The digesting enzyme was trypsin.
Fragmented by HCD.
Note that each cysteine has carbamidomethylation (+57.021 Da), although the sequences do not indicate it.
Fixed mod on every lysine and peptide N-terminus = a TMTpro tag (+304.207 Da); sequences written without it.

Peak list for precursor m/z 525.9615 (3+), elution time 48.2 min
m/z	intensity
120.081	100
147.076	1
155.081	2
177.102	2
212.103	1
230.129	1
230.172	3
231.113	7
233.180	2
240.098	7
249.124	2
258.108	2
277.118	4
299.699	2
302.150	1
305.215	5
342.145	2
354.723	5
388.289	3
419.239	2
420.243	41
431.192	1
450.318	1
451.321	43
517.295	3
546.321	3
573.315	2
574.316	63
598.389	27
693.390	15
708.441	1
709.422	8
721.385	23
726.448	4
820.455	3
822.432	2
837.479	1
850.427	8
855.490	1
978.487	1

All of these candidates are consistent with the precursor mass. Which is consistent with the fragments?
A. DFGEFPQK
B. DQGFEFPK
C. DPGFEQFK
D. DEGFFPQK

C. Matching b and y ions: 2 for A, 2 for B, 11 for C and 2 for D.

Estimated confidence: 99%
Assignments: imm. F (120.081), internal PG (155.081), internal EQ-H2O (240.098), internal FE-CO (249.124), internal EQ (258.108), internal FE (277.118), y2++ (299.699), internal PGF (302.150), tag ion (305.215), b1 (420.243), internal PGFE (431.192), y1 (451.321), b2 (517.295), a3 (546.321), b3 (574.316), y2 (598.389), a4 (693.390), y3-H2O (708.441), y3-NH3 (709.422), b4 (721.385), y3 (726.448), a5 (822.432), y4-H2O (837.479), b5 (850.427), y4 (855.490), b6 (978.487)